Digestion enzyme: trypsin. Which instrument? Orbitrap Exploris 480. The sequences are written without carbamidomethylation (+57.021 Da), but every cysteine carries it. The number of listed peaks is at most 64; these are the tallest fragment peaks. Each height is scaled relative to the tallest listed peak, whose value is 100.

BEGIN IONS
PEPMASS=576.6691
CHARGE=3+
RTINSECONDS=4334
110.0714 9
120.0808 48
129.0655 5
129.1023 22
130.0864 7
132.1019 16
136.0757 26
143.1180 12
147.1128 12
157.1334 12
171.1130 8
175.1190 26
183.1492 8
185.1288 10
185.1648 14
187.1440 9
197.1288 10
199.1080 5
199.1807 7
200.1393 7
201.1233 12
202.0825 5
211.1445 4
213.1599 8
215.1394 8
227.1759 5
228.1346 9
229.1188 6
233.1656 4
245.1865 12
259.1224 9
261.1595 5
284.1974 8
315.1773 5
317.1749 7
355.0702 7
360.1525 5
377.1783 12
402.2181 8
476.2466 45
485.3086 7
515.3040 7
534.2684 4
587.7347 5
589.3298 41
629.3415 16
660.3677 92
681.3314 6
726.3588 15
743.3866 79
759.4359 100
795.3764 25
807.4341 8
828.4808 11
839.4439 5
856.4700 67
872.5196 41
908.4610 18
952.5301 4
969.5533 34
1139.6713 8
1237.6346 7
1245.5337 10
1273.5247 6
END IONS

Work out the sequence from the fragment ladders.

The 3+ precursor ion, m/z 576.6691, has neutral mass 1726.985 Da.

y series | from C-terminus | start H2O + H+ (19.018):
y1 175.1190: +156.1012 = R
y3 377.1783: +202.0593 = a gap consistent with A + M, or D + S
y4 476.2466: +99.0683 = V
y5 589.3298: +113.0832 = L/I
y6 660.3677: +71.0379 = A
y7 759.4359: +99.0682 = V
y8 872.5196: +113.0837 = L/I
Spacing between the final y ion and MH+: 855.47 = an unresolved gap

b series read N-terminus first; origin at a proton (1.007):
b2 200.1393: +199.1320 = a gap consistent with A + K
b4 402.2181: +202.0788 = a gap consistent with A + M, or D + S, or T + T
b5 515.3040: +113.0859 = L/I
b6 629.3415: +114.0375 = N
b7 743.3866: +114.0451 = N
b8 856.4700: +113.0834 = L/I
b9 969.5533: +113.0833 = L/I

Partial sequence: [199.1320][202.0788]LNNLLVALV[202.0593]R. Each L may be isoleucine.

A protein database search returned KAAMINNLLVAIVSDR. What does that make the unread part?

KA weighs 199.132, for the gap of 199.1320.
AM weighs 202.078, for the gap of 202.0788.
SD weighs 202.059, for the gap of 202.0593.
Peptide mass: 1726.976 Da (calculated).

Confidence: almost certain
Annotation:
143.1180	int. VA-CO
157.1334	int. AI-CO
171.1130	int. VA
175.1190	y1
185.1288	int. AI
185.1648	int. LV-CO
199.1807	int. LL-CO
200.1393	b2
213.1599	int. LV
227.1759	int. LL
228.1346	int. IN
284.1974	int. LVA
315.1773	b6^2+
360.1525	y3-NH3
377.1783	y3
402.2181	b4
476.2466	y4
515.3040	b5
589.3298	y5
629.3415	b6
660.3677	y6
726.3588	b7-NH3
743.3866	b7
759.4359	y7
828.4808	a8
839.4439	b8-NH3
856.4700	b8
872.5196	y8
952.5301	b9-NH3
969.5533	b9